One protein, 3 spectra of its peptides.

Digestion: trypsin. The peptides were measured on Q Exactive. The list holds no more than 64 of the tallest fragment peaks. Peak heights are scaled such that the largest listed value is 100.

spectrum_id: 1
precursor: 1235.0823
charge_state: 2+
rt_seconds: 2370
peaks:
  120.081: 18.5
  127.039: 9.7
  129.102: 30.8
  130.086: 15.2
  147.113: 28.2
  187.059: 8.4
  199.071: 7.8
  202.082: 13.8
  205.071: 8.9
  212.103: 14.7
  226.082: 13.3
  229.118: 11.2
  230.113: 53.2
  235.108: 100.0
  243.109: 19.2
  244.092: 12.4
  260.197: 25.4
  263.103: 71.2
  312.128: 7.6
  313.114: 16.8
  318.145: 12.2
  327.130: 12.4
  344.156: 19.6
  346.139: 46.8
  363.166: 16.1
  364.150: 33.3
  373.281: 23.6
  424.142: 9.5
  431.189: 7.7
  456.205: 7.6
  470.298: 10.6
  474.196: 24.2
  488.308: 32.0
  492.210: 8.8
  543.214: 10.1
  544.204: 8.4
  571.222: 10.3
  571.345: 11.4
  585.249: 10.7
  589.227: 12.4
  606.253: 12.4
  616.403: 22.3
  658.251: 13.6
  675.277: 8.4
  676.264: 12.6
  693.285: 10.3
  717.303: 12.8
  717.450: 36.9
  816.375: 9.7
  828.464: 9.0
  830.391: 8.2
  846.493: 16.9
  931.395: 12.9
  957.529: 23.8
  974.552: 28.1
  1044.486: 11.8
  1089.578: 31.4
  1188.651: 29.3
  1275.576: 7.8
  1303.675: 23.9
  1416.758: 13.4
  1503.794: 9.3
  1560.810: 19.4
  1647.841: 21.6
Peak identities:
m/z 147.113: y1
m/z 260.197: y2
m/z 373.281: y3
m/z 488.308: y4
m/z 616.403: y5
m/z 717.450: y6
m/z 846.493: y7
m/z 974.552: y8
m/z 1089.578: y9
m/z 1188.651: y10
m/z 1303.675: y11
m/z 1416.758: y12
m/z 1503.794: y13
m/z 1560.810: y14
m/z 1647.841: y15
m/z 263.103: b2
m/z 364.150: b3
m/z 492.210: b4
m/z 606.253: b5
m/z 693.285: b6
m/z 129.102: y1-H2O
m/z 130.086: y1-NH3
m/z 470.298: y4-H2O
m/z 957.529: y8-NH3
m/z 346.139: b3-H2O
m/z 474.196: b4-H2O
m/z 589.227: b5-NH3
m/z 675.277: b6-H2O
m/z 676.264: b6-NH3
m/z 235.108: a2
m/z 202.082: NS internal
m/z 212.103: TQ-H2O internal
m/z 229.118: LD internal
m/z 230.113: TQ internal
m/z 243.109: QN internal
m/z 244.092: DQ internal
m/z 344.156: TQN internal
m/z 431.189: TQNS internal
m/z 120.081: immonium F
Likeliest peptide: DFTQNSESGSLDVDQETKDLLK
Estimated probability: 0.99

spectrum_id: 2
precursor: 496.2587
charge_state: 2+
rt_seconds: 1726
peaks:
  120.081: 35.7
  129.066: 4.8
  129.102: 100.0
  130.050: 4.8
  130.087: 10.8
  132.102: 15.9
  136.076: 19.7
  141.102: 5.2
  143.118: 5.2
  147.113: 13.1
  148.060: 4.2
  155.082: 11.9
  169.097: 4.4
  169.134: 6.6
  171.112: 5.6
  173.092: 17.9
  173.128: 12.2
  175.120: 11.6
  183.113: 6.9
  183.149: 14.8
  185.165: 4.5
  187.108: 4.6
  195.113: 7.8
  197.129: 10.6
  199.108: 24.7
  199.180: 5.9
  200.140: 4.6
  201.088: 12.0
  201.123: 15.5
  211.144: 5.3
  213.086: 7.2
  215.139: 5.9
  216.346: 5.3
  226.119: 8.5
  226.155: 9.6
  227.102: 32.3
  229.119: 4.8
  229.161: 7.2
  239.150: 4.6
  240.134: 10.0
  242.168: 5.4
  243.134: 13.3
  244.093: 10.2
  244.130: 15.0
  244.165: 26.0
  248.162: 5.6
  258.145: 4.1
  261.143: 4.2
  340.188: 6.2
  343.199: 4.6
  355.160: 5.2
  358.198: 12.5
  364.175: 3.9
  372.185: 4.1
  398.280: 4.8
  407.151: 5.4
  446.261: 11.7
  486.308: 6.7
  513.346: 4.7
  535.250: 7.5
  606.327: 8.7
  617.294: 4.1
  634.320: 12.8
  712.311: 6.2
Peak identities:
m/z 132.102: y1
m/z 261.143: y2
m/z 358.198: y3
m/z 244.130: b2
m/z 372.185: b3
m/z 535.250: b4
m/z 634.320: b5
m/z 243.134: y2-H2O
m/z 340.188: y3-H2O
m/z 226.119: b2-H2O
m/z 227.102: b2-NH3
m/z 355.160: b3-NH3
m/z 617.294: b5-NH3
m/z 606.327: a5
m/z 136.076: immonium Y
Likeliest peptide: KDQYVPEI
Estimated probability: 0.99

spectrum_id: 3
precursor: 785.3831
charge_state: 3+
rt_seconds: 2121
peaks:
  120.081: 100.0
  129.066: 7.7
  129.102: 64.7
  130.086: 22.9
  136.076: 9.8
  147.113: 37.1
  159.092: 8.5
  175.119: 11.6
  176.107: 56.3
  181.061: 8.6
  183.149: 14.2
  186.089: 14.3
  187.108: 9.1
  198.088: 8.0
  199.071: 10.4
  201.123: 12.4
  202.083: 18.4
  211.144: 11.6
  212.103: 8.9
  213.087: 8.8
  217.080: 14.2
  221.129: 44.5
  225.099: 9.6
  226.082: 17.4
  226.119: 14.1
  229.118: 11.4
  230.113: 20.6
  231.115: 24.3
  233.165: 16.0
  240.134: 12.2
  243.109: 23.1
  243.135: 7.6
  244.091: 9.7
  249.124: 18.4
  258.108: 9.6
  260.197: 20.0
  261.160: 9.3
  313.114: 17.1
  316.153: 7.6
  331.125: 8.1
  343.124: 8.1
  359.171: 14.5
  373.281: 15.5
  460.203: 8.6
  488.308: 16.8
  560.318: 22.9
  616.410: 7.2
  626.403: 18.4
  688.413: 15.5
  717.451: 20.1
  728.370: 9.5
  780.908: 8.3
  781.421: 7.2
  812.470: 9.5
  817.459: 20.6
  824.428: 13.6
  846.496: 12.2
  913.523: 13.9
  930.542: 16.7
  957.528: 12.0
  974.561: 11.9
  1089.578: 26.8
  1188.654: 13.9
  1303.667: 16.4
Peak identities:
m/z 147.113: y1
m/z 260.197: y2
m/z 373.281: y3
m/z 488.308: y4
m/z 717.451: y6
m/z 846.496: y7
m/z 1089.578: y9
m/z 1188.654: y10
m/z 1303.667: y11
m/z 780.908: y14++
m/z 824.428: y15++
m/z 249.124: b2
m/z 129.102: y1-H2O
m/z 130.086: y1-NH3
m/z 957.528: y8-NH3
m/z 231.115: b2-H2O
m/z 359.171: b3-H2O
m/z 221.129: a2
m/z 199.071: SE-H2O internal
m/z 201.123: SL internal
m/z 202.083: NS internal
m/z 212.103: TQ-H2O internal
m/z 217.080: SE internal
m/z 229.118: LD internal
m/z 230.113: TQ internal
m/z 243.109: QN internal
m/z 244.091: DQ internal
m/z 258.108: QE internal
m/z 313.114: NSE-H2O internal
m/z 316.153: SLD internal
m/z 331.125: NSE internal
m/z 120.081: immonium F
Likeliest peptide: FTQNSESGSLDVDQETKDLLK
Estimated probability: 0.99

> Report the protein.
Ribosomal protein S17e (AA0117_g1326, A0A177DY93, Alternaria alternata).

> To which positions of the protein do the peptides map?
KDQYVPEI (81-88), DFTQNSESGSLDVDQETKDLLK (92-113), FTQNSESGSLDVDQETKDLLK (93-113).

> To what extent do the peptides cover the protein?
Together they cover 30 out of 147 residues (20%).